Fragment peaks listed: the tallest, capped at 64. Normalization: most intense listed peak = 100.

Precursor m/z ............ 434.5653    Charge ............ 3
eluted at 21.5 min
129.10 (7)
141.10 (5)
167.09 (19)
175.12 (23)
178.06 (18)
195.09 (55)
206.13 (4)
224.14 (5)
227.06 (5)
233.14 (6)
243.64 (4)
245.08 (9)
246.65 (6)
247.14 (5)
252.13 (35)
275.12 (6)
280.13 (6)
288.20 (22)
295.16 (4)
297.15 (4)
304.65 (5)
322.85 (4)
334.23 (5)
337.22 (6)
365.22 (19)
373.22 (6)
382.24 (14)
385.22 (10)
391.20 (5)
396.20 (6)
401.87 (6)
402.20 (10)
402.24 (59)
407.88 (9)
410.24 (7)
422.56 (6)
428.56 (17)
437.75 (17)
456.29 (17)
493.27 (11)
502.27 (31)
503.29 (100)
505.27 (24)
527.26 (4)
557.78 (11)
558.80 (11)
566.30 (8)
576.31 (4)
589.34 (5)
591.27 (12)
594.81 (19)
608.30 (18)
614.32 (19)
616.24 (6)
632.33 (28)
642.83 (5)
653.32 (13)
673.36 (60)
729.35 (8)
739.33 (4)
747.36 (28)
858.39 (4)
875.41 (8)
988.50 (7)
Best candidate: (+57.02)-QKLQDETNLR (75%); alternatively QK(+57.02)LQDETNLR (5%)
The peaks do not settle the modification site.
Measured neutral mass: 1300.674 Da
Fragment annotation for the first candidate:
y1	175.12
y2	288.20
y3	402.24
y4	503.29
y5	632.33
y6	747.36
y7	875.41
y8	988.50
y9²⁺	558.80
y3-NH3	385.22
y4-NH3²⁺	243.64
y5-H2O	614.32
y6-H2O	729.35
y7-NH3	858.39
b2-NH3	297.15
b3-NH3	410.24
b5-NH3	653.32
b6-H2O²⁺	391.20
precursor-H2O³⁺	428.56
int(DE-H2O)	227.06
int(DE)	245.08

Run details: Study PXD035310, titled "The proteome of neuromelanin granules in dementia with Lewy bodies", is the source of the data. Species: Homo sapiens. The peptides result from digestion with trypsin. Run on Orbitrap Fusion Lumos, fragmented with HCD.